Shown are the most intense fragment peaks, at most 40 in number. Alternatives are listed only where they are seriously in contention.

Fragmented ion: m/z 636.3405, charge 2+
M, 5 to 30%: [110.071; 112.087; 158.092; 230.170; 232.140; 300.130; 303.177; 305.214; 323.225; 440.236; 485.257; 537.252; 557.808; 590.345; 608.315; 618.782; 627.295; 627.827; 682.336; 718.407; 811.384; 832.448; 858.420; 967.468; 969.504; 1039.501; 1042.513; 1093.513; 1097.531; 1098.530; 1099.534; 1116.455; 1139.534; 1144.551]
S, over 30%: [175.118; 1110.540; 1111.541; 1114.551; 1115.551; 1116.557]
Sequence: [+304.2071]-GVEQNHQR (prob. 99%)
Elemental formula: C46[13C]7H87N17[15N]2O17
Intensity explained: 30%
Cleavages seen: 6 of 7
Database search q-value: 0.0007
Protein match: Protein sel-1 homolog 1 (SEL1L, Q9UBV2)
Residues: 389-396
Observed mass: 1270.666 Da
Residues the ladder does not order: G1-V2
Fragment ions:
  175.118 y1+
  682.336 y5+
  627.827 precursor-NH3++
  832.448 b5+
  110.071 H immonium
  112.087 R-NH3 immonium
  590.345 b3+
  485.257 b6++
  303.177 y2+
  158.092 y1-NH3+
  537.252 y4-NH3+
  440.236 y3+
  811.384 y6+
  305.214 tag ion
  718.407 b4+
  969.504 b6+

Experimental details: Source species: Homo sapiens. The digestion used trypsin. Fragment spectra were generated by HCD and measured on Orbitrap Exploris 480.